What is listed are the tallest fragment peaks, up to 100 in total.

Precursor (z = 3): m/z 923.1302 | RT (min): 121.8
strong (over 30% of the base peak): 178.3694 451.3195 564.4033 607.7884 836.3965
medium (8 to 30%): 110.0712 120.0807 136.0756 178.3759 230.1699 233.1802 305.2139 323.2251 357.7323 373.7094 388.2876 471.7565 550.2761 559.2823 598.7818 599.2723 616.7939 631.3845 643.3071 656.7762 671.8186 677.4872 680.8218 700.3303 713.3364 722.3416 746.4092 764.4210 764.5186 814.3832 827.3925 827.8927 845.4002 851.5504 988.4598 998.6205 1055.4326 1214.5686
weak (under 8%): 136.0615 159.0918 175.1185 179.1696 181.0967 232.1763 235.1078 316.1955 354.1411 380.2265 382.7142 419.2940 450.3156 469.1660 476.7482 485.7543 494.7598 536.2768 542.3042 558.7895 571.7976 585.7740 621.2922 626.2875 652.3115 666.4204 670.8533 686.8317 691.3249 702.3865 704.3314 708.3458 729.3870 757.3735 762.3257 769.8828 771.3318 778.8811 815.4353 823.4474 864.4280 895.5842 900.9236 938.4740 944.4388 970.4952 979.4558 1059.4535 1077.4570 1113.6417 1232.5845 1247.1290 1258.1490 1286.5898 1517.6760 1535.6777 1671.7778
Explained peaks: {"451.3195": "y1 +K(tmtpro)", "564.4033": "y2 +L", "677.4872": "y3 +L", "764.5186": "y4 +S", "851.5504": "y5 +S", "998.6205": "y6 +F", "1113.6417": "y7 +D", "656.7762": "b8++", "771.3318": "b11++ +AGT", "631.3845": "b3-H3PO4", "316.1955": "b3-H3PO4++", "746.4092": "b4-H3PO4", "373.7094": "b4-H3PO4++", "970.4952": "b6-H3PO4", "485.7543": "b6-H3PO4++", "550.2761": "b7-H3PO4++", "1214.5686": "b8-H3PO4", "607.7884": "b8-H3PO4++", "643.3071": "b9-H3PO4++", "671.8186": "b10-H3PO4++", "722.3416": "b11-H3PO4++", "762.3257": "b11-H2O++", "778.8811": "b12-H3PO4++", "1671.7778": "b13-H3PO4", "836.3965": "b13-H3PO4++", "235.1078": "internal FS", "354.1411": "internal SHE", "469.1660": "internal DSHE", "110.0712": "imm(H)", "120.0807": "imm(F)", "305.2139": "intact tag"}
Rank 1: (tmtpro)-RTS(ph)DSHEDAGTLDFSSLLK(tmtpro)
Confidence in the match: tentative
Runners-up: (tmtpro)-RTSDS(ph)HEDAGTLDFSSLLK(tmtpro) - doubtful; (tmtpro)-RT(ph)SDSHEDAGTLDFSSLLK(tmtpro) - doubtful
Localization is not certain.
Source protein: Myosin-binding protein C, cardiac-type (Mybpc3, Q3UIK0) | Location: 288-306 | Observed mass: 2766.369 Da

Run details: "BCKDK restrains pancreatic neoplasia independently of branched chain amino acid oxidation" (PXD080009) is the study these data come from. Derived from Mus musculus. Pancreas ground under liquid nitrogen, lysed with SDC, S-trap tryptic digestion, TMTpro 16-plex labelling, Fe-NTA phosphopeptide enrichment, nanoLC Orbitrap Fusion Lumos with FAIMS, DDA hrMS2. Sample details: material: pancreas tissue; extract: phosphopeptide enrichment (Fe-NTA). The digest was prepared with trypsin. The spectra come from Orbitrap Fusion Lumos, and fragmentation was by HCD.